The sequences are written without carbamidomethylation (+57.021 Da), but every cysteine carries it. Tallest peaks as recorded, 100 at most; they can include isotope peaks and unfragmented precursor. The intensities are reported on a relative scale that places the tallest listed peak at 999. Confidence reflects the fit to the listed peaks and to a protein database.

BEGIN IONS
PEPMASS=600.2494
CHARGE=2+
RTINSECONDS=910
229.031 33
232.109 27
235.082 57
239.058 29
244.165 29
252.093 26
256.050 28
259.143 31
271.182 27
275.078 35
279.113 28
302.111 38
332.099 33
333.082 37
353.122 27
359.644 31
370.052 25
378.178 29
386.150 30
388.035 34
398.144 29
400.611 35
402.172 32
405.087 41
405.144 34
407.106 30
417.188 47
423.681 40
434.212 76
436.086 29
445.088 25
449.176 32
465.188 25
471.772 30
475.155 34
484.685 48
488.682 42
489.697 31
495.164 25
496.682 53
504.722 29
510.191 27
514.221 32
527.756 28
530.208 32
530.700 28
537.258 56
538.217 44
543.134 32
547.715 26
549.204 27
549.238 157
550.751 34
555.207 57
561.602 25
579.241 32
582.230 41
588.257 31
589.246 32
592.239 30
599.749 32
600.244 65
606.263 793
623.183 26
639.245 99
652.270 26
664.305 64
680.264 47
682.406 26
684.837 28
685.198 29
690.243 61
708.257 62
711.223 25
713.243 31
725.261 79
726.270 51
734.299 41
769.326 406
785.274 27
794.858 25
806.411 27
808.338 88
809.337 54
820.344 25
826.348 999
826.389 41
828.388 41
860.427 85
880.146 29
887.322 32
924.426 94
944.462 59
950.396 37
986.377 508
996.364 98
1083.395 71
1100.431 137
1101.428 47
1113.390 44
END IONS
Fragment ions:
| m/z | ion |
|---|---|
| 826.35 | y7 |
| 606.26 | y5 |
| 986.38 | y8 |
| 769.33 | y6 |
| 549.24 | y4 |
| 808.34 | y7-H2O |
| 434.21 | y3 |
| 1083.40 | y9-NH3 |
| 600.24 | p^2 |
| 809.34 | y7-H2O isotope |
| 484.69 | y8-H2O^2 |
| 417.19 | y3-NH3 |
| 333.08 | int GDC |
| 275.08 | int NC |
| 332.10 | int NCG |
| 588.26 | y5-H2O |
| 495.16 | int NCGY |
ID: VNCGYGDCVR [0.99]
Mods: only the fixed ones | Molecular formula: C47H74N16O17S2 | Theoretical neutral mass: 1198.4859 Da | Matched intensity: 52% | Cleavages seen: 6 of 9 | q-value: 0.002

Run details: The proteins had been digested by trypsin. Tandem mass spectra were obtained on timsTOF Pro.